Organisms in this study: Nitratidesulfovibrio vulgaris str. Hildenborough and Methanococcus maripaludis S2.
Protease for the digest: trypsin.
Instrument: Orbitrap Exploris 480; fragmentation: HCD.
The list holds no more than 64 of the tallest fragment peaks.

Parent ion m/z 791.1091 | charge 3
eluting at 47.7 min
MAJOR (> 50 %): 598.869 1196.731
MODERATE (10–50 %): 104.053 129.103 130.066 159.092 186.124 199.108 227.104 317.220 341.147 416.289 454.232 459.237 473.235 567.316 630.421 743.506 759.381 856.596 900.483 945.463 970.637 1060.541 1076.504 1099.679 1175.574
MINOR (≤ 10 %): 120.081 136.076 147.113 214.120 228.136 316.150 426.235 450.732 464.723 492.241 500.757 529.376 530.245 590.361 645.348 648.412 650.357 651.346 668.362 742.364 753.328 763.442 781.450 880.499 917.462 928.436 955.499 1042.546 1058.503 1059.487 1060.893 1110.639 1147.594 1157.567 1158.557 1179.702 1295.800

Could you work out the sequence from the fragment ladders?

With a charge of 3+, the precursor at m/z 791.1091 amounts to 2370.305 Da as a neutral molecule.

y-ion ladder, read starting at the C-terminus, from H2O plus a proton (19.018):
y1 147.113: +128.095 = K
y3 317.220: +170.107 = a gap that may be A + V, or G + L/I (this step gives no order)
y4 416.289: +99.069 = V
y5 529.376: +113.087 = L/I
y6 630.421: +101.045 = T
y7 743.506: +113.085 = L/I
y8 856.596: +113.090 = L/I
y9 970.637: +114.041 = N
y10 1099.679: +129.042 = E
y11 1196.731: +97.052 = P
y12 1295.800: +99.069 = V
From: last y ion; to: whole peptide (MH+); difference: 1075.51 = a stretch that the mass alone does not identify

b ions in order from the N-terminus, measured from a proton (1.007):
b(n) 759.381: +758.374 = a stretch that the mass alone does not identify
b(n) 945.463: +186.082 = W
b(n) 1076.504: +131.041 = M
b(n) 1175.574: +99.070 = V

From these steps alone: {758.374}WMVPENLLTLV{170.107}K. Any L could be I.

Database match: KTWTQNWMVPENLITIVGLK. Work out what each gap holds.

758.374 Da is KTWTQN, whose residues add up to 758.371.
170.107 Da is GL, whose residues add up to 170.106.
Its calculated mass is 2370.277 Da, and the precursor gives 2370.305.

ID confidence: 99%
Annotation: 147.113 = y1+; 317.220 = y3+; 416.289 = y4+; 529.376 = y5+; 630.421 = y6+; 743.506 = y7+; 856.596 = y8+; 970.637 = y9+; 1099.679 = y10+; 1196.731 = y11+; 598.869 = y11++; 1295.800 = y12+; 759.381 = b6+; 945.463 = b7+; 473.235 = b7++; 1076.504 = b8+; 1175.574 = b9+; 129.103 = y1-H2O+; 1179.702 = y11-NH3+; 590.361 = y11-NH3++; 928.436 = b7-NH3+; 464.723 = b7-NH3++; 1058.503 = b8-H2O+; 530.245 = b8-NH3++; 1157.567 = b9-H2O+; 917.462 = a7+; 199.108 = PE-CO internal; 227.104 = PE internal; 228.136 = NL internal; 341.147 = PEN internal; 454.232 = PENL internal; 567.316 = PENLI internal; 668.362 = PENLIT internal; 104.053 = imm. M; 159.092 = imm. W